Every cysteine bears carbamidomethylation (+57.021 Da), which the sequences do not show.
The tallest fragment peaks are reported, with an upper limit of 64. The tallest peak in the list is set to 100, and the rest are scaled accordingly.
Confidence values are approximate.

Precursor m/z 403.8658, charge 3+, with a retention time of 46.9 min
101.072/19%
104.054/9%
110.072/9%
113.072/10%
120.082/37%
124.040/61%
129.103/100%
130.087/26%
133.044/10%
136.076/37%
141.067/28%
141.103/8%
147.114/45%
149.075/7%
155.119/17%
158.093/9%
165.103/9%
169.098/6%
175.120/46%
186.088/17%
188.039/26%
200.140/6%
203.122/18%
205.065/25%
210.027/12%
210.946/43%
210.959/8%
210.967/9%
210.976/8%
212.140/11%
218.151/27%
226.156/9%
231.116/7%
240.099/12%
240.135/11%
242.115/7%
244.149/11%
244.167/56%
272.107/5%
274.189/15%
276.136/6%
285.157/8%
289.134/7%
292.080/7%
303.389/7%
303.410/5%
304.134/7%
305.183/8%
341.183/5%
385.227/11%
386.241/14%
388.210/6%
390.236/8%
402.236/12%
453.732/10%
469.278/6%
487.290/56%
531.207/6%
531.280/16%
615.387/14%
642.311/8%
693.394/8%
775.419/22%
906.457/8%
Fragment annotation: 147.114: y1 +K, 390.236: y4 +GSV, 487.290: y5 +P, 244.149: y5^2, 615.387: y6 +K, 775.419: y7 +C, 388.210: y7^2, 906.457: y8 +M, 453.732: y8^2, 205.065: b2 +GM[+15.9949], 304.134: b3 +V, 129.103: y1-H2O, 130.087: y1-NH3, 469.278: y5-H2O, 141.067: b2-CH4SO, 240.135: b3-CH4SO, 531.207: b5-CH4SO, 276.136: a3, 242.115: int PGS, 341.183: int PGSV, 104.054: immonium M, 133.044: immonium C(cam)
Candidate sequences:
1. GM[+15.9949]VMCKPGSVK: very high
Calculated mass: 1208.5716 Da; Matched intensity: 39%; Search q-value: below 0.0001; Measured neutral mass: 1208.576 Da; Order not fixed by the main ion series: G1-M2, G8-V10

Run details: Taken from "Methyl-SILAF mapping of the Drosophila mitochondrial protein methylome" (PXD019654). Sampled organism(s): Drosophila melanogaster. Proteins were digested with trypsin. Ions fragmented via HCD.